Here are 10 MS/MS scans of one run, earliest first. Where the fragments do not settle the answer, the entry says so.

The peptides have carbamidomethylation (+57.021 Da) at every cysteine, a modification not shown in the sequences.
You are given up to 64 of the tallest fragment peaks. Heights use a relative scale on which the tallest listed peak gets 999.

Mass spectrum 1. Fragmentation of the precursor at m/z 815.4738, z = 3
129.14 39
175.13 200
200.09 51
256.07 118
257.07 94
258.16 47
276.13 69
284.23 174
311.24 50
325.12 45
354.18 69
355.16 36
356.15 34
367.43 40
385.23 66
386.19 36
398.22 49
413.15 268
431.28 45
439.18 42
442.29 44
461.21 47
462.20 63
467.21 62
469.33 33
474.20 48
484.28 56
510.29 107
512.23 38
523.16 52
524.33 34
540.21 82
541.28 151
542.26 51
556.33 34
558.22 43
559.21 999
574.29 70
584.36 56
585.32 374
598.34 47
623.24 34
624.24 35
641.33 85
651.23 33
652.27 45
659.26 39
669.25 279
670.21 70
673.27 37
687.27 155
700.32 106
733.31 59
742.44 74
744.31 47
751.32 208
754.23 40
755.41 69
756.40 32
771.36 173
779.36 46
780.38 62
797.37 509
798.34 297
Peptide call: no peptide assigned

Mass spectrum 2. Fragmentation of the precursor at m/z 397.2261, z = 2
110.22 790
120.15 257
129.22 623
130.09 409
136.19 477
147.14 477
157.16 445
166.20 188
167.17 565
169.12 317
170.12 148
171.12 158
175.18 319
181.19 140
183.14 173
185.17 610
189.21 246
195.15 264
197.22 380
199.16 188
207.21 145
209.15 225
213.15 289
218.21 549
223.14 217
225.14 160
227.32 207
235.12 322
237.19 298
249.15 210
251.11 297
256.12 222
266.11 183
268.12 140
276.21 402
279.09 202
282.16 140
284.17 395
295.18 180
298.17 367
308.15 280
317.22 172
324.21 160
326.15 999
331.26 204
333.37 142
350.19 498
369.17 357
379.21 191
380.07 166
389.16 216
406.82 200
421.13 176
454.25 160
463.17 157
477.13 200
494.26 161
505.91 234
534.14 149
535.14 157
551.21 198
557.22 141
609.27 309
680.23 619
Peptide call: IADYIAK
Est. probability: 95%
Precursor error: -0.6 ppm
Share of listed intensity explained: 25%
Backbone bonds with an ion: 6 of 6
Assigned peaks:
110.22 790 unassigned
120.15 257 unassigned
129.22 623 unassigned
130.09 409 unassigned
136.19 477 immonium Y
147.14 477 y1
157.16 445 a2
166.20 188 unassigned
167.17 565 b2-H2O
169.12 317 unassigned
170.12 148 unassigned
171.12 158 unassigned
175.18 319 unassigned
181.19 140 unassigned
183.14 173 unassigned
185.17 610 b2
189.21 246 unassigned
195.15 264 unassigned
197.22 380 unassigned
199.16 188 unassigned
207.21 145 unassigned
209.15 225 unassigned
213.15 289 unassigned
218.21 549 y2
223.14 217 unassigned
225.14 160 unassigned
227.32 207 unassigned
235.12 322 unassigned
237.19 298 unassigned
249.15 210 unassigned
251.11 297 unassigned
256.12 222 unassigned
266.11 183 unassigned
268.12 140 unassigned
276.21 402 unassigned
279.09 202 unassigned
282.16 140 b3-H2O
284.17 395 unassigned
295.18 180 unassigned
298.17 367 unassigned
308.15 280 unassigned
317.22 172 unassigned
324.21 160 unassigned
326.15 999 unassigned
331.26 204 y3
333.37 142 unassigned
350.19 498 unassigned
369.17 357 unassigned
379.21 191 unassigned
380.07 166 unassigned
389.16 216 unassigned
406.82 200 unassigned
421.13 176 unassigned
454.25 160 unassigned
463.17 157 b4
477.13 200 unassigned
494.26 161 y4
505.91 234 unassigned
534.14 149 unassigned
535.14 157 unassigned
551.21 198 unassigned
557.22 141 unassigned
609.27 309 y5
680.23 619 y6

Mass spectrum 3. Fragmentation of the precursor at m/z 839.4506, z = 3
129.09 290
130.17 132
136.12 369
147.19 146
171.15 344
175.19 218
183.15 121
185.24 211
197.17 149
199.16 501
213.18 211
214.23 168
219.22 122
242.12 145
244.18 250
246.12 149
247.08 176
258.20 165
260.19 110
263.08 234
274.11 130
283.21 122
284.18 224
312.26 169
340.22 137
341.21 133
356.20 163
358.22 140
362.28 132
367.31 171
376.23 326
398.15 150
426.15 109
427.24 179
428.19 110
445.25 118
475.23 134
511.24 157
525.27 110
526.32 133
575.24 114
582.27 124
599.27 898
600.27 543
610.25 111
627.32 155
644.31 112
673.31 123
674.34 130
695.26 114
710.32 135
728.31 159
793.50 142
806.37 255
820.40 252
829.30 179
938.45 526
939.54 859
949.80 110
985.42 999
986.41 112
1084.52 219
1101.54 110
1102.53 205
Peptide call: none found

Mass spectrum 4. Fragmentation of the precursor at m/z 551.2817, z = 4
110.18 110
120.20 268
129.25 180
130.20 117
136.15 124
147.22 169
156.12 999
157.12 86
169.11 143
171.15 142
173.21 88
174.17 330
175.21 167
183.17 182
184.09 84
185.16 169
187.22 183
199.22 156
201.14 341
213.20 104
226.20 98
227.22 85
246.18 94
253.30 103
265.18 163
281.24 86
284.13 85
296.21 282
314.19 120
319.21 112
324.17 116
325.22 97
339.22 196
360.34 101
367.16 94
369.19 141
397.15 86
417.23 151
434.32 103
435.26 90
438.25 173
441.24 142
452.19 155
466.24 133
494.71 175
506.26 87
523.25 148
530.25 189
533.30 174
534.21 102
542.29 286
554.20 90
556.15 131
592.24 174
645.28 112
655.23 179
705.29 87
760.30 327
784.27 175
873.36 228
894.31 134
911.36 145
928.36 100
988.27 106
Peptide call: none found

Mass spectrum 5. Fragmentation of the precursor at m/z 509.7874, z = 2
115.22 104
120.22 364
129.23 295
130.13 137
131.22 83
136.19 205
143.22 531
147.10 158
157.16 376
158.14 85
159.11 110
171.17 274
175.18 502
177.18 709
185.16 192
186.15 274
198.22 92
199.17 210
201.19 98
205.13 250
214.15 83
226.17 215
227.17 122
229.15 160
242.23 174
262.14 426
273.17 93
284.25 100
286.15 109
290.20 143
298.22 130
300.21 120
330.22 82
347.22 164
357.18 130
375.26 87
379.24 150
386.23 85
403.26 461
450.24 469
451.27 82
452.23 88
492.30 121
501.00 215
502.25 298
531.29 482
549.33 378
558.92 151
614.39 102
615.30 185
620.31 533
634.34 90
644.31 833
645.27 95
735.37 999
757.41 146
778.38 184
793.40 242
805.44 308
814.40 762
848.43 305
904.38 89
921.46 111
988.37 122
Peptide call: GFGLLQLDR
Est. probability: 99%
Precursor error: -0.5 ppm
Share of listed intensity explained: 42%
Backbone bonds with an ion: 7 of 8
Assigned peaks:
115.22 104 unassigned
120.22 364 immonium F
129.23 295 unassigned
130.13 137 unassigned
131.22 83 unassigned
136.19 205 unassigned
143.22 531 unassigned
147.10 158 unassigned
157.16 376 y1-H2O
158.14 85 unassigned
159.11 110 unassigned
171.17 274 unassigned
175.18 502 y1
177.18 709 a2
185.16 192 unassigned
186.15 274 unassigned
198.22 92 unassigned
199.17 210 unassigned
201.19 98 unassigned
205.13 250 b2
214.15 83 unassigned
226.17 215 unassigned
227.17 122 unassigned
229.15 160 unassigned
242.23 174 unassigned
262.14 426 b3
273.17 93 y2-NH3
284.25 100 unassigned
286.15 109 unassigned
290.20 143 y2
298.22 130 unassigned
300.21 120 unassigned
330.22 82 unassigned
347.22 164 a4
357.18 130 b4-H2O
375.26 87 b4
379.24 150 y6²⁺
386.23 85 y3-NH3
403.26 461 y3
450.24 469 unassigned
451.27 82 unassigned
452.23 88 unassigned
492.30 121 unassigned
501.00 215 prec-H2O²⁺
502.25 298 unassigned
531.29 482 y4
549.33 378 unassigned
558.92 151 unassigned
614.39 102 unassigned
615.30 185 unassigned
620.31 533 unassigned
634.34 90 unassigned
644.31 833 y5
645.27 95 y5 iso1
735.37 999 unassigned
757.41 146 y6
778.38 184 unassigned
793.40 242 unassigned
805.44 308 unassigned
814.40 762 y7
848.43 305 unassigned
904.38 89 unassigned
921.46 111 unassigned
988.37 122 unassigned

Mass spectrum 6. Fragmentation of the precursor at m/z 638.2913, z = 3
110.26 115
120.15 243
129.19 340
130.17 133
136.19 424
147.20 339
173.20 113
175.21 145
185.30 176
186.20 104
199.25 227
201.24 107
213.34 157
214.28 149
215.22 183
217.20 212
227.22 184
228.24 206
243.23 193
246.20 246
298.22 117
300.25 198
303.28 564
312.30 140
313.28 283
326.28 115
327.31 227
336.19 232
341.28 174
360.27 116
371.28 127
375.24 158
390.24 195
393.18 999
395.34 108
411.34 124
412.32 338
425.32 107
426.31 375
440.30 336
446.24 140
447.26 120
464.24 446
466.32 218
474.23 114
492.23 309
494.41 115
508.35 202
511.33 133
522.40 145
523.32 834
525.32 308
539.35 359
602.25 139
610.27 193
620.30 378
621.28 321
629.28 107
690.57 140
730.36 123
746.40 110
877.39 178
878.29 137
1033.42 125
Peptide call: no confident match

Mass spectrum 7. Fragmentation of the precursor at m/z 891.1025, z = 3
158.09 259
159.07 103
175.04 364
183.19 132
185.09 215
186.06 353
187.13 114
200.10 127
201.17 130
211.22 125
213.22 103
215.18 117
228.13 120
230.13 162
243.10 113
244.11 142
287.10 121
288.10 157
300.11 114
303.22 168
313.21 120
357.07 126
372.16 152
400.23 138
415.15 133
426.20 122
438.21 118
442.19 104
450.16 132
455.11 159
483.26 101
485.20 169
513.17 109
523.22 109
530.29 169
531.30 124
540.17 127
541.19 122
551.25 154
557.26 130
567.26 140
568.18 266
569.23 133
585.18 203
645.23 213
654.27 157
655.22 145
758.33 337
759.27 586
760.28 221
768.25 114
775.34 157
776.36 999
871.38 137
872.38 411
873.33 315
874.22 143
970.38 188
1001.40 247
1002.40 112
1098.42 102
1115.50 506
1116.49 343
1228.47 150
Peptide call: unknown

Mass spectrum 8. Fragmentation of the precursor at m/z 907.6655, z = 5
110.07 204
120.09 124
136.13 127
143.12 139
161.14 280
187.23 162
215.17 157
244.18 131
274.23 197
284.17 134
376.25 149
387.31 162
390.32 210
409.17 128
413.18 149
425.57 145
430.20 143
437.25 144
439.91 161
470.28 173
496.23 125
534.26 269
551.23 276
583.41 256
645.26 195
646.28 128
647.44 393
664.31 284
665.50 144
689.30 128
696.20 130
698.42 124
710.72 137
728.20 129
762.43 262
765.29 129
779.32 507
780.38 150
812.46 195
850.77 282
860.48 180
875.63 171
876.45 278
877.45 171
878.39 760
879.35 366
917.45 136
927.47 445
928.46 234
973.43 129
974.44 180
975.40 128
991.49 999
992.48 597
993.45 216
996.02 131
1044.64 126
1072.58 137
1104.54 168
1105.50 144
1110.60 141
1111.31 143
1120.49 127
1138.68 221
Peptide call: no confident match

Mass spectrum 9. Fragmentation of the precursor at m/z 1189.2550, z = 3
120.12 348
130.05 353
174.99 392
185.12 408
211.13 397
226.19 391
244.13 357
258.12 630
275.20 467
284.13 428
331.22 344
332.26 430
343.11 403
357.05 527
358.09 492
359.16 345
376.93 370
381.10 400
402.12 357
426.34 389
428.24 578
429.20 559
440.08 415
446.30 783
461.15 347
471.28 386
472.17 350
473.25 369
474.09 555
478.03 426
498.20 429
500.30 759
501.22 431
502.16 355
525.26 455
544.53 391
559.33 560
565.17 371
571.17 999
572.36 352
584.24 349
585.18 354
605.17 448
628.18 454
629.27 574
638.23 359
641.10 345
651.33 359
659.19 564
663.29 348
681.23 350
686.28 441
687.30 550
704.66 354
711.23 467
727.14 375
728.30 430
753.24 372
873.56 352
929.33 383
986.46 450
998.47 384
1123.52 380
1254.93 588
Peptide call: no confident match

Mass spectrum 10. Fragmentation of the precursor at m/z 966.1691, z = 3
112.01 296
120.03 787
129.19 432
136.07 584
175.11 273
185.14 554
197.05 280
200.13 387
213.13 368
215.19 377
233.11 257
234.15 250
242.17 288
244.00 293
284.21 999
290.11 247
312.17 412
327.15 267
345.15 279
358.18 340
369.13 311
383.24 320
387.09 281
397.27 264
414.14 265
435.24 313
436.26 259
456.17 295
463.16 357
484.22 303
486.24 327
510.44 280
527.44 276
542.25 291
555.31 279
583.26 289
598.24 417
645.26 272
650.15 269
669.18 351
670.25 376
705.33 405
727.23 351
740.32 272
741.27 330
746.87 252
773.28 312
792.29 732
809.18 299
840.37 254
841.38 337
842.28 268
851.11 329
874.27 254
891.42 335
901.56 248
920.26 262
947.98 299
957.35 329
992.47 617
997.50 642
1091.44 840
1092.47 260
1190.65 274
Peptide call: no peptide assigned

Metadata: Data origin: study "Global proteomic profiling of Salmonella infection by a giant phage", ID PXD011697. Sample species: Salmonella phage SPN3US. Sample conditions: material: cells; medium: M9CA medium with glucose. The digestion used trypsin. Mass spectrometer: Orbitrap Fusion Lumos. Fragments were measured at unit resolution, so match them within 0.5 m/z.